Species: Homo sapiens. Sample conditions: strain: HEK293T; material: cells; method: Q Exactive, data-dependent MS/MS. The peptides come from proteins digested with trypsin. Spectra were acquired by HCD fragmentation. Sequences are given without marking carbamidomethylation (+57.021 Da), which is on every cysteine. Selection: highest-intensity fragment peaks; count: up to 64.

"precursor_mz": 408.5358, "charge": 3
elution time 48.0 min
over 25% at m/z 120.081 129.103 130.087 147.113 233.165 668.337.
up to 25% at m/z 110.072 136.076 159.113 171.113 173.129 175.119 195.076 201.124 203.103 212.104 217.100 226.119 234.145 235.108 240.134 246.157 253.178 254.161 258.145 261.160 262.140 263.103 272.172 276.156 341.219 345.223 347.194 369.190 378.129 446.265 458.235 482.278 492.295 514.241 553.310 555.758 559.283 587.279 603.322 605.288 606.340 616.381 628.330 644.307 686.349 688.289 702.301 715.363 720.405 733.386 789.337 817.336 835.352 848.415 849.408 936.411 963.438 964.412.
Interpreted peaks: 120.081: immonium F, 129.103: y(1)-H2O, 147.113: y(1), 130.087: y(1)-NH3, 233.165: a(2), 733.386: y(6), 963.438: y(8), 848.415: y(7), 258.145: y(2)-H2O, 458.235: internal TREA, 555.758: y(9)(2+), 261.160: b(2), 276.156: y(2), 347.194: y(3), 378.129: internal FDD
ID: LFDDTREAEK (confident)
Elemental formula: C52H82N14O20; Mass error: +2.1 ppm; Intensity explained: 44%; Source protein: Rab3 GTPase-activating protein catalytic subunit (RAB3GAP1, Q15042); Organism: Homo sapiens; Precursor neutral mass: 1222.586 Da; Order not fixed by the main ion series: T5-E7